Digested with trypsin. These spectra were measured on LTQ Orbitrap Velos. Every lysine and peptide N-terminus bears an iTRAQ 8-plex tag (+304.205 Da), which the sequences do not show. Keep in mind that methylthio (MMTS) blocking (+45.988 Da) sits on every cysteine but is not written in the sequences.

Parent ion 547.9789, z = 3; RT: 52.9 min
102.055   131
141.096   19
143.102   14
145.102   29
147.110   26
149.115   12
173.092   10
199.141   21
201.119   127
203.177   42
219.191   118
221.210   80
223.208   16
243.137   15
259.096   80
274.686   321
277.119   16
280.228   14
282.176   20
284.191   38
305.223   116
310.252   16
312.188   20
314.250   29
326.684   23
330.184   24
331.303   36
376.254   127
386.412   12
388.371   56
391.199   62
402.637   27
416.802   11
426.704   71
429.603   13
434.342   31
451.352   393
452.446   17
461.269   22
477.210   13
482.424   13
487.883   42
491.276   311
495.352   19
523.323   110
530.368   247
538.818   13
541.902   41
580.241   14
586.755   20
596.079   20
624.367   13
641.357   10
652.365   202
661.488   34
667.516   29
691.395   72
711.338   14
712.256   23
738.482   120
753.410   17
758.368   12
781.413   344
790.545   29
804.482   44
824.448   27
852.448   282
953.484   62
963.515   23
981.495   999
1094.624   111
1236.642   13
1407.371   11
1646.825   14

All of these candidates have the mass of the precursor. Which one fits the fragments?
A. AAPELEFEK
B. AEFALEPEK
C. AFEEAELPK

(C)
b and y ion matches: 1 for A, 2 for B and 7 for C.

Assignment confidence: 99%
Assigned peaks: 102.06 immonium E, 243.14 int(EL), 259.10 int(EE), 274.69 y2(2+), 277.12 int(FE), 376.25 b1, 523.32 b2, 530.37 y2-H2O, 624.37 a3, 652.37 b3, 753.41 a4, 781.41 b4, 824.45 a5, 852.45 b5, 953.48 a6, 981.50 b6